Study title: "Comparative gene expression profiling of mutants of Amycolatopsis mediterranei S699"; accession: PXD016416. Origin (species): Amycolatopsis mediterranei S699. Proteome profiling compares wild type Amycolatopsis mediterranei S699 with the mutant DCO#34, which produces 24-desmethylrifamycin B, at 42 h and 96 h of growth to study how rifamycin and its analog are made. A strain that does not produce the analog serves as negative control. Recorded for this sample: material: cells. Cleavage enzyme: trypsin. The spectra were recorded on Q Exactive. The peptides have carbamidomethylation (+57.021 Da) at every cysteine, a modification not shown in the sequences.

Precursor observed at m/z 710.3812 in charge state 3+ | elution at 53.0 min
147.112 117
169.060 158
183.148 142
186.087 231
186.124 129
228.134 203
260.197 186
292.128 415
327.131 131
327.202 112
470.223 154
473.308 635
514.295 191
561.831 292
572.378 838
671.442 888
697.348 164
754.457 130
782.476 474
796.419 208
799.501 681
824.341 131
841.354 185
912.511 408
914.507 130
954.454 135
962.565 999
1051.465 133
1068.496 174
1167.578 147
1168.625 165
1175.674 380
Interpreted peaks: {"y_1": 147.112, "y_2": 260.197, "y_5": 473.308, "y_6": 572.378, "y_7": 671.442, "y_8": 799.501, "y_9": 962.565, "y_11": 1175.674, "b_2": 186.087, "b_9": 841.354, "b_10": 954.454, "b_11": 1068.496, "b_12": 1167.578, "y_8-NH3": 782.476, "b_2-NH3": 169.060, "b_9-NH3": 824.341, "b_11-NH3": 1051.465, "int(IN)": 228.134, "int(YQ)": 292.128, "int(INV)": 327.202, "int(PETAA)": 470.223}
Plausible peptides:
1) ANGEPETAAINVYQVVGGVIK, high
Molecular formula: C94H153N25O31
Calculated monoisotopic mass: 2128.1164 Da
Precursor error: +2.5 ppm
Share of listed intensity explained: 78%
Backbone bonds with an ion: 11 of 20
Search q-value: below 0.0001
Measured neutral mass: 2128.122 Da